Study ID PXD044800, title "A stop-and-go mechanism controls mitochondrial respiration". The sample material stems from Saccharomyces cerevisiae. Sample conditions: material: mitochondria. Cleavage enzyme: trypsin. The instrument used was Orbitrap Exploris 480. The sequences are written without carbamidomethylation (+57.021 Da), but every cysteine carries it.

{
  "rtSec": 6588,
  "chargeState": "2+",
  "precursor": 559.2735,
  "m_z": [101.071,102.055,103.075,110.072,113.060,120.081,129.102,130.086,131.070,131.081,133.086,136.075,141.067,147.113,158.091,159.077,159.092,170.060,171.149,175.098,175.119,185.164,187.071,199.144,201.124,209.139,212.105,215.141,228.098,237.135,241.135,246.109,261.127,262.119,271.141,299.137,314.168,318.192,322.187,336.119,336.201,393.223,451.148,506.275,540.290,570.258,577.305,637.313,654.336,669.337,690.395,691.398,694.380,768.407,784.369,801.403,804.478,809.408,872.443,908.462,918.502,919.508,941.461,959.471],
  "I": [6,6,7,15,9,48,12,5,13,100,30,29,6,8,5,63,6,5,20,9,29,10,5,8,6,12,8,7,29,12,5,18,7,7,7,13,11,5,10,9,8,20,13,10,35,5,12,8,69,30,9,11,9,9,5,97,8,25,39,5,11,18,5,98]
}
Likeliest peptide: SASAFNFAFR, secure
Molecular formula: C52H72N14O14 | Precursor mass error: -2.5 ppm | Bond coverage: 8 of 9 | Source protein: Mitochondrial pyruvate carrier 3 (MPC3, P53311) | Residues: 2-11 | Taxon: Saccharomyces cerevisiae
What each peak is: 131.081 -> a2, 959.471 -> y8, 801.403 -> y6, 654.336 -> y5, 159.077 -> b2, 120.081 -> imm(F), 872.443 -> y7, 540.290 -> y4, 228.098 -> b3-H2O, 175.119 -> y1, 393.223 -> y3, 246.109 -> b3, 299.137 -> b4-H2O, 322.187 -> y2, 637.313 -> y5-NH3, 262.119 -> int FN, 141.067 -> b2-H2O, 941.461 -> y8-H2O, 784.369 -> y6-NH3, 158.091 -> y1-NH3